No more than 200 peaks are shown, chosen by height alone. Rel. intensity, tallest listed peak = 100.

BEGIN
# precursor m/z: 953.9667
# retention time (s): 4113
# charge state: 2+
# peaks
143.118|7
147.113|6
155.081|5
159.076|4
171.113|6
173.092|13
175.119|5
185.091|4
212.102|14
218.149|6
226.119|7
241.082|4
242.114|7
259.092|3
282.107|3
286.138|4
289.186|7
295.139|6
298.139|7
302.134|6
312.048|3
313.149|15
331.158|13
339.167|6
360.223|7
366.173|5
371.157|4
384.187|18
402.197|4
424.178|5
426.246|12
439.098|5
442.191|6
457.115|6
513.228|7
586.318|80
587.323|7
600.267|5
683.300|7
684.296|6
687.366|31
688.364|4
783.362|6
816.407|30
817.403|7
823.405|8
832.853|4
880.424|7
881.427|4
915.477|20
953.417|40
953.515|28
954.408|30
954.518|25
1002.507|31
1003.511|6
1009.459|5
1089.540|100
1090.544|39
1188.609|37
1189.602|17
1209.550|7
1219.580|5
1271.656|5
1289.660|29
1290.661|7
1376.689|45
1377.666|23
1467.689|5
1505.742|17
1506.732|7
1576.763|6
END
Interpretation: ASATAESTVSSVETPEAAAK (99%)
Modified residues: none
Error: +1.1 ppm
Explained intensity: 64%
Backbone bonds with an ion: 16 of 19
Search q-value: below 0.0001
Measured neutral mass: 1905.919 Da
Fragment annotation: 1089.540 y11 | 586.318 y6 | 1376.689 y14 | 1090.544 y11 M+1 | 1188.609 y12 | 1002.507 y10 | 687.366 y7 | 816.407 y8 | 1289.660 y13 | 915.477 y9 | 384.187 b5-H2O | 1505.742 y15 | 313.149 b4-H2O | 212.102 b3-H2O | 331.158 b4 | 173.092 int(AT) | 289.186 y3 | 513.228 b6-H2O | 1290.661 y13 M+1 | 587.323 y6 M+1 | 360.223 y4 | 298.139 int(PEA) | 1576.763 y16 | 147.113 y1 | 218.149 y2 | 1003.511 y10 M+1 | 302.134 int(TAE) | 600.267 b7-H2O | 155.081 int(AT-H2O) | 1271.656 y13-H2O | 688.364 y7 M+1 | 402.197 b5 | 159.076 b2

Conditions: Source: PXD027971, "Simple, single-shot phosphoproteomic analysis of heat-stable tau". The study's record names Macaca mulatta and Rattus norvegicus. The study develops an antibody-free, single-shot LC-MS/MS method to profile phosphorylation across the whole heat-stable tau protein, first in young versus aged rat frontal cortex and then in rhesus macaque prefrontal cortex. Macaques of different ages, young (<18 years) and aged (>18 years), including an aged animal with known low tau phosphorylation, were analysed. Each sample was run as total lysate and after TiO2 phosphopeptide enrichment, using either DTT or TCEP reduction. Digestion of the proteins employed trypsin. Tandem mass spectra were obtained on Q Exactive.